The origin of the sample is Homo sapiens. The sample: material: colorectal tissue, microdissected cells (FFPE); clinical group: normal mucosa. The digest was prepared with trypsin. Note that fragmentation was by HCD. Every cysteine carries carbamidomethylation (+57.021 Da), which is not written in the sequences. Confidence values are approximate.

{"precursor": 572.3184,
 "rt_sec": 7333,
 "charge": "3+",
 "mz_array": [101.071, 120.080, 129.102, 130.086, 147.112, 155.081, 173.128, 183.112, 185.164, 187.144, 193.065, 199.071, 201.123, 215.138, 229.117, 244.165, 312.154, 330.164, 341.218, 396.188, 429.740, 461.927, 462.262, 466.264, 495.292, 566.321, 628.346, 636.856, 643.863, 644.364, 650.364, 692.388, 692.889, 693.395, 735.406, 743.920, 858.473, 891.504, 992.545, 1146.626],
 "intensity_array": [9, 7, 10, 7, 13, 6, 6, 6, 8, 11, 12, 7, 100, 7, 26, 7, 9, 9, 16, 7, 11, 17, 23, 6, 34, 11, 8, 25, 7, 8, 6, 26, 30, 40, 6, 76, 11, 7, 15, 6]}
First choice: DLTLQPRGPLEPGPPK - very strong
Modified residues: none
Elemental formula: C77H127N21O23
Theoretical neutral mass: 1713.9414 Da
Precursor error: -4.7 ppm
Matched intensity: 66%
Bonds covered: 7 of 15
Taxon: Homo sapiens
Precursor neutral mass: 1713.933 Da
Peak labels:
147.112,y1+ +K
244.165,y2+ +P
341.218,y3+ +P
495.292,y5+ +PG
636.856,y12++
693.395,y13++ +L
743.920,y14++ +T
229.117,b2+ +DL
330.164,b3+ +T
129.102,y1-H2O+
130.086,y1-NH3+
628.346,y12-NH3++
735.406,y14-NH3++
312.154,b3-H2O+
201.123,a2+
566.321,p-H2O+++
155.081,GP internal
187.144,LT-CO internal
215.138,LT internal
650.364,PRGPLE internal
101.071,Imm-Q